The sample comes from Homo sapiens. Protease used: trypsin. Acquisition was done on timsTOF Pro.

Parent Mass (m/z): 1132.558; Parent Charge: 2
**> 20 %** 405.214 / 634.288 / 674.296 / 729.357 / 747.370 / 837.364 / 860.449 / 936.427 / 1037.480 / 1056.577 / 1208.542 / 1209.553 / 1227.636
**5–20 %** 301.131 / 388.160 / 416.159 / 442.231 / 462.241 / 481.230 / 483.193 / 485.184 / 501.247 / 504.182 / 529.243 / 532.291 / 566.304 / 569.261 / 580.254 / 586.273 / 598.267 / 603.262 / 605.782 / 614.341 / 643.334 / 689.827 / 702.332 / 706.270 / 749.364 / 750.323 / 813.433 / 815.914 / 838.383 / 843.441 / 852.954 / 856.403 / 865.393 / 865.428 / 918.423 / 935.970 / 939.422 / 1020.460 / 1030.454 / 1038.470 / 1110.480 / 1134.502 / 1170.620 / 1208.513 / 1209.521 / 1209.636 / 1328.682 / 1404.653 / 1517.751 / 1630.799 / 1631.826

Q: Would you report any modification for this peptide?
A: No, there is none to report.

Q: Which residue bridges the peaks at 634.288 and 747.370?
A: The distance between the peaks is 113.082, which fits the residue mass of leucine or isoleucine (L/I), 113.084.

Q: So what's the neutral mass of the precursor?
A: The m/z less the proton mass (1.00728), all multiplied by 2, is 2263.101 Da.

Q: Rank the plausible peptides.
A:
1. LASDESAYVTGNPVIIDGGWSL	0.99

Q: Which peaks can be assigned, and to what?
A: 405.21 is y3; 462.24 is y4; 634.29 is y6; 747.37 is y7; 860.45 is y8; 1056.58 is y10; 1170.62 is y11; 1227.64 is y12; 1328.68 is y13; 603.26 is b6; 674.30 is b7; 837.36 is b8; 936.43 is b9; 1037.48 is b10; 1208.54 is b12; 1404.65 is b14; 1517.75 is b15; 501.25 is y5-H2O; 729.36 is y7-H2O; 1209.64 is y12-H2O; 918.42 is b9-H2O; 301.13 is int. GGW; 388.16 is int. GGWS; 416.16 is int. DGGW; 1209.55 is b12+i

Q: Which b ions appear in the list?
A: b6, b7, b8, b9, b10, b12, b14 and b15.

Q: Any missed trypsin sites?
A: It has none.